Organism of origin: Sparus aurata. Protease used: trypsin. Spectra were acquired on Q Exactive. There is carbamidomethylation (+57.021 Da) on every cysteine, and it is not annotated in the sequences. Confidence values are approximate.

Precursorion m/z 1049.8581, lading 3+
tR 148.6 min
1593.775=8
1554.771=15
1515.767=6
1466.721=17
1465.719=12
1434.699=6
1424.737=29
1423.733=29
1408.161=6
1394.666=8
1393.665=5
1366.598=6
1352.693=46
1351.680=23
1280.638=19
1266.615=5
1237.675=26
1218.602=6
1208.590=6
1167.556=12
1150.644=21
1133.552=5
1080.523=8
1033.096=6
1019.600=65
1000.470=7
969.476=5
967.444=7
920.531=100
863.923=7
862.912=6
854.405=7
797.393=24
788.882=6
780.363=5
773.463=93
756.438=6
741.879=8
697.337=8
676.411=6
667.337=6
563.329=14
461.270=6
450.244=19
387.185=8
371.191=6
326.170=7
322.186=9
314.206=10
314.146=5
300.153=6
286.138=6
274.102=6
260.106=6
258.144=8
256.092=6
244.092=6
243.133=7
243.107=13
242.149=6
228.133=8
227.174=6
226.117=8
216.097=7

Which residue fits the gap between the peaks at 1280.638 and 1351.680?
Here the gap is 71.042, a match for alanine (A) with its residue mass of 71.037.

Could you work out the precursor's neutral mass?
Neutral mass = 3 × (m/z − 1.00728) = 3146.552 Da.

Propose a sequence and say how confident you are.
TVGELNSLHSELANQMADSMVFPLIQFR, probability 99%

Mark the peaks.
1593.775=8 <b15+>
1554.771=15 <y13+>
1515.767=6 <?>
1466.721=17 <b14+ 13C>
1465.719=12 <b14+>
1434.699=6 <?>
1424.737=29 <y12+ 13C>
1423.733=29 <y12+>
1408.161=6 <?>
1394.666=8 <?>
1393.665=5 <?>
1366.598=6 <?>
1352.693=46 <y11+>
1351.680=23 <b13+>
1280.638=19 <b12+>
1266.615=5 <?>
1237.675=26 <y10+>
1218.602=6 <?>
1208.590=6 <?>
1167.556=12 <b11+>
1150.644=21 <y9+>
1133.552=5 <?>
1080.523=8 <?>
1033.096=6 <?>
1019.600=65 <y8+>
1000.470=7 <?>
969.476=5 <?>
967.444=7 <?>
920.531=100 <y7+>
863.923=7 <?>
862.912=6 <b16++>
854.405=7 <b16-NH3++>
797.393=24 <b15++>
788.882=6 <b15-NH3++>
780.363=5 <?>
773.463=93 <y6+>
756.438=6 <y6-NH3+>
741.879=8 <?>
697.337=8 <?>
676.411=6 <y5+>
667.337=6 <b13-H2O++>
563.329=14 <y4+>
461.270=6 <?>
450.244=19 <y3+>
387.185=8 <b4+>
371.191=6 <?>
326.170=7 <?>
322.186=9 <y2+>
314.206=10 <?>
314.146=5 <int(ANQ)>
300.153=6 <int(GEL)>
286.138=6 <int(VGE)>
274.102=6 <int(ADS)>
260.106=6 <int(QM)>
258.144=8 <b3+>
256.092=6 <int(ADS-H2O)>
244.092=6 <?>
243.133=7 <int(EL)>
243.107=13 <int(NQ)>
242.149=6 <int(IQ)>
228.133=8 <int(LN)>
227.174=6 <int(LI)>
226.117=8 <?>
216.097=7 <?>

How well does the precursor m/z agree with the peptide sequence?
Theoretical m/z = 1049.8582, thus error = -0.1 ppm.

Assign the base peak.
The identity of the m/z 920.531 peak is y7+: the last 7 residues (FPLIQFR), charge 1+.